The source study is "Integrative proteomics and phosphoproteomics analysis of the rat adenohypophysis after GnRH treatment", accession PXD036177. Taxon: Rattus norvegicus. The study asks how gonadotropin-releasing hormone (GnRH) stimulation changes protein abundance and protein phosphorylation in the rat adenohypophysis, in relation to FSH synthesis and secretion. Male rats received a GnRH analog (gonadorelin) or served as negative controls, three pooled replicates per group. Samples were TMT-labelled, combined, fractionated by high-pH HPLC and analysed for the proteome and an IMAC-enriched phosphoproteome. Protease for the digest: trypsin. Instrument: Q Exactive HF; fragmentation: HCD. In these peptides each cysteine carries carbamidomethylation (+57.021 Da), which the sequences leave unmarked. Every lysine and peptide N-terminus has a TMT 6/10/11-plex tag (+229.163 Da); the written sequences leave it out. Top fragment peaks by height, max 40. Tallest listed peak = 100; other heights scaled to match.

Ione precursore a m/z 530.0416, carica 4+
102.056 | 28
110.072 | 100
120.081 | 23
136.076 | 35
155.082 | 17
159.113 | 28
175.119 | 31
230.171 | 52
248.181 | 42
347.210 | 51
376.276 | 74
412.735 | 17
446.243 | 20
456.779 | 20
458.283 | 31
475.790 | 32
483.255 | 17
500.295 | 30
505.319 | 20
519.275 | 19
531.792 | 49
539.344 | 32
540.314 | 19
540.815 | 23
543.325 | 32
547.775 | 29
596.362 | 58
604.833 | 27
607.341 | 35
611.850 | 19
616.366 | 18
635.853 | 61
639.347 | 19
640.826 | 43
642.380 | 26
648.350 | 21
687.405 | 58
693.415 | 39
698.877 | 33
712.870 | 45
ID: TDFKEESEPGYK, 0.99
Theoretical neutral mass: 2116.1297 Da
Precursor error: +3.6 ppm
Share of listed intensity explained: 44%
Bond coverage: 9 of 11
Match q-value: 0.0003
Order not fixed by the main ion series: T1-D2, F3-K4
Assigned peaks: 376.28 (y1); 539.34 (y2); 596.36 (y3); 693.42 (y4); 347.21 (y4²⁺); 446.24 (b2); 475.79 (b4²⁺); 540.31 (b5²⁺); 604.83 (b6²⁺); 648.35 (b7²⁺); 712.87 (b8²⁺); 639.35 (b7-H2O²⁺); 102.06 (imm(E)); 120.08 (imm(F)); 136.08 (imm(Y)); 230.17 (intact tag); 540.82 (b5²⁺ isotope)